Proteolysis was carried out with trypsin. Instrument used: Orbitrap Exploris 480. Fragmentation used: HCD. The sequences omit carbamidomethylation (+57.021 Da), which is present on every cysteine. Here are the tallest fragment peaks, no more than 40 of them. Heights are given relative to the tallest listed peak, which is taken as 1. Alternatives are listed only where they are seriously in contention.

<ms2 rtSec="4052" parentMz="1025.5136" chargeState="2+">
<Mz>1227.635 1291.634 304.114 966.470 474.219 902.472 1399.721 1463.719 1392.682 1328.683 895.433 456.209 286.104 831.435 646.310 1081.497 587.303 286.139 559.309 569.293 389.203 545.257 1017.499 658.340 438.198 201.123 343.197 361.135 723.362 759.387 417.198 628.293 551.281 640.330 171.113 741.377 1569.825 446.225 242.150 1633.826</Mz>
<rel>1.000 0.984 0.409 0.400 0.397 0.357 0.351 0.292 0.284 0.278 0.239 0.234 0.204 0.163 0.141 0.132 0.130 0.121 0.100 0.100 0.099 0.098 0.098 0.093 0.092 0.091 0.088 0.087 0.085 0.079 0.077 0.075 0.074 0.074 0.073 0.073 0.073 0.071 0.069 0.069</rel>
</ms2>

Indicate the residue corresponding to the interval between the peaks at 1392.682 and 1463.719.
The spacing of 71.037 matches alanine (A), whose residue mass is 71.037.

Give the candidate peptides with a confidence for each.
* STDIGIATPLDAPELM[Oxidation]AYR | 99%

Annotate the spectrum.
895.433 is y7+, 966.470 is y8+, 1081.497 is y9+, 1291.634 is y11+, 1392.682 is y12+, 1463.719 is y13+, 1633.826 is y15+, 304.114 is b3+, 417.198 is b4+, 474.219 is b5+, 587.303 is b6+, 658.340 is b7+, 759.387 is b8+, 831.435 is y7-CH4SO+, 902.472 is y8-CH4SO+, 1017.499 is y9-CH4SO+, 1227.635 is y11-CH4SO+, 1328.683 is y12-CH4SO+, 1399.721 is y13-CH4SO+, 723.362 is y13-H2O++, 1569.825 is y15-CH4SO+, 286.104 is b3-H2O+, 456.209 is b5-H2O+, 569.293 is b6-H2O+, 640.330 is b7-H2O+, 741.377 is b8-H2O+, 389.203 is a4+, 446.225 is a5+, 559.309 is a6+, 171.113 is int(IG), 242.150 is int(GIA), 286.139 is int(DIG), 343.197 is int(GIAT)

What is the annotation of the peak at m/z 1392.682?
m/z 1392.682, ion y12+, the last 12 residues (TPLDAPELMAYR), charge 1+.

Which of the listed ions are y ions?
y7, y8, y9, y11, y12, y13 and y15.

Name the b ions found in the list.
b3, b4, b5, b6, b7 and b8.

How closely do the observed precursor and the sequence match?
m/z calculated: 1025.5117. Resulting error: +1.8 ppm.